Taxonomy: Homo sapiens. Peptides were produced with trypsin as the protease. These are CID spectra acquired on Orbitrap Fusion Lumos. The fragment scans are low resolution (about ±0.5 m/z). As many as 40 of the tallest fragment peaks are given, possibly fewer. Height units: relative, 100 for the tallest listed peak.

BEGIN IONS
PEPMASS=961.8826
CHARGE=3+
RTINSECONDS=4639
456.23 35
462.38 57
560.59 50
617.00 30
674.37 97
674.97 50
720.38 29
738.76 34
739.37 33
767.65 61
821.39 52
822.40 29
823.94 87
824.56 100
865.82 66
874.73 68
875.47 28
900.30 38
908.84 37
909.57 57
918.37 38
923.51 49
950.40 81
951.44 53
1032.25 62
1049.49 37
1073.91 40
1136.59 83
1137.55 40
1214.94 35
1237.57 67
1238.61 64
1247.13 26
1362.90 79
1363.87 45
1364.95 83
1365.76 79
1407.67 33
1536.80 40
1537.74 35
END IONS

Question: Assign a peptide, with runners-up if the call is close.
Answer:
* [TMTpro]-SK[TMTpro]VPVLDEGLTSVETYTPAIR	0.99

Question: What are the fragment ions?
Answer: 456.23: y4, 720.38: y6 +YT, 821.39: y7 +T, 950.40: y8 +E, 1049.49: y9 +V, 1136.59: y10 +S, 1237.57: y11 +T, 1407.67: y13 +GL, 1536.80: y14 +E, 1247.13: y20++, 824.56: b2 +[TMTpro]-SK[TMTpro], 923.51: b3 +V, 462.38: b3++, 560.59: b5++ +PV, 617.00: b6++ +L, 674.37: b7++ +D, 767.65: b9++ +EG, 823.94: b10++ +L, 874.73: b11++ +T, 918.37: b12++ +S, 1032.25: b14++ +VE, 1214.94: b17++ +TYT, 822.40: y7 iso1, 951.44: y8 iso1, 1137.55: y10 iso1, 1238.61: y11 iso1, 1537.74: y14 iso1

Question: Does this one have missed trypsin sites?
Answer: Yes: after K2 (1 in all).

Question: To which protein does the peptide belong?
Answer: Protein ELYS (AHCTF1, Q8WYP5), residues 1426 to 1446.

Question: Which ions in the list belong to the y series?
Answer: y4, y6, y7, y8, y9, y10, y11, y13, y14 and y20.